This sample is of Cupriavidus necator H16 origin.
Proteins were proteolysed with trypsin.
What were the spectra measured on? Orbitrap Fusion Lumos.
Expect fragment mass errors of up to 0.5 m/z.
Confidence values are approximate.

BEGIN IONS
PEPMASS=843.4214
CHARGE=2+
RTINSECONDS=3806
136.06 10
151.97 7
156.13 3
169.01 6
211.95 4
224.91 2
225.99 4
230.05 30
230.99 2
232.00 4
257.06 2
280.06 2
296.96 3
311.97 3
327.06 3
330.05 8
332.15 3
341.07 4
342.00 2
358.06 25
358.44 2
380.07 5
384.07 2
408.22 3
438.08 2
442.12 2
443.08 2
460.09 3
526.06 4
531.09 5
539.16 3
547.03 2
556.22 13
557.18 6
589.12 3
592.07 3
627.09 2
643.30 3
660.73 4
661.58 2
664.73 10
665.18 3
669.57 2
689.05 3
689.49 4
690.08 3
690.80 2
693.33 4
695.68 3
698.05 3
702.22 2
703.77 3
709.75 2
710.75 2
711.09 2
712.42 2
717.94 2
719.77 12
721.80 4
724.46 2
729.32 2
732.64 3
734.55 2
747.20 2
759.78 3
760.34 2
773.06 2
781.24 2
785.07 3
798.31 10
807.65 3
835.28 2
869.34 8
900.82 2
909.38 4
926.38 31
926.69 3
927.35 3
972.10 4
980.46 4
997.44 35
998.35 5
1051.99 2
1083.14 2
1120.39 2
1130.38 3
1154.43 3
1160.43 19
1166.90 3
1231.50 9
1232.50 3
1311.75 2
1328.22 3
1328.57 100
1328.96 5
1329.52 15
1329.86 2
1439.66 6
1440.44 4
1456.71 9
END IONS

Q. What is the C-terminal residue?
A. R = arginine.

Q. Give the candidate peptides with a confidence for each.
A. TQQPAYAGAGNAPNLGR
Probability correct: 99%

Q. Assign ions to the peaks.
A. 136.06 [imm. Y], 211.95 [b(2)-H2O], 230.05 [b(2)], 232.00 [y(2)], 330.05 [a(3)], 341.07 [b(3)-NH3], 358.06 [b(3)], 438.08 [b(4)-NH3], 442.12 [y(4)-NH3], 539.16 [y(5)-NH3], 556.22 [y(5)], 557.18 [y(5) 13C], 664.73 [y(14)++], 760.34 [b(7)], 798.31 [y(8)], 869.34 [y(9)], 909.38 [y(10)-NH3], 926.38 [y(10)], 980.46 [y(11)-NH3], 997.44 [y(11)], 998.35 [y(11) 13C], 1130.38 [b(12)], 1160.43 [y(12)], 1231.50 [y(13)], 1232.50 [y(13) 13C], 1328.57 [y(14)], 1439.66 [y(15)-NH3], 1456.71 [y(15)]